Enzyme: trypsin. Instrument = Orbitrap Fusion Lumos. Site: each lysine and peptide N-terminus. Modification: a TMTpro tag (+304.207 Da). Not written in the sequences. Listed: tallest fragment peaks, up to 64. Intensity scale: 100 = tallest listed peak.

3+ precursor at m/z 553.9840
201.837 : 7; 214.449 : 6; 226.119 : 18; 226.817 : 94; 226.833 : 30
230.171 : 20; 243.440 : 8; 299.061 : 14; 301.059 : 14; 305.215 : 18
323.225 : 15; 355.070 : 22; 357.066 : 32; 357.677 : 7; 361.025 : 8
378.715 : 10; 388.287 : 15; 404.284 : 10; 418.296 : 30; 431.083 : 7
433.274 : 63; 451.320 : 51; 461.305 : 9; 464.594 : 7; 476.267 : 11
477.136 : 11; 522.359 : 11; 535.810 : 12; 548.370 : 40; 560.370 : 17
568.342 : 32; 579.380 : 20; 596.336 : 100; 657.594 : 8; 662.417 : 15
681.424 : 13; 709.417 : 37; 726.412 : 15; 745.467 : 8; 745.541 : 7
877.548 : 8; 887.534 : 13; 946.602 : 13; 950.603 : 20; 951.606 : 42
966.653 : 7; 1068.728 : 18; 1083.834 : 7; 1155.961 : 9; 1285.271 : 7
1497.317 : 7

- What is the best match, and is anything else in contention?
  * QYLPQM[Oxidation]QK	0.99

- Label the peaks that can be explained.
  b2	596.34
b1	433.27
y1	451.32
b3	709.42
a2	568.34
y2	579.38
intact tag	305.22
y3-CH4SO	662.42
y3	726.41
a3	681.42
y5 2+	476.27

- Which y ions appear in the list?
  y1, y2, y3 and y5.

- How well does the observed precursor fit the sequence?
  The deviation from the calculated m/z of 553.9843 is -0.6 ppm.

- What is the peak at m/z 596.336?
  Ion: b2. m/z: 596.336. Corresponds to the first 2 residues (QY), charge 1+.

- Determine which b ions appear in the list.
  b1, b2 and b3.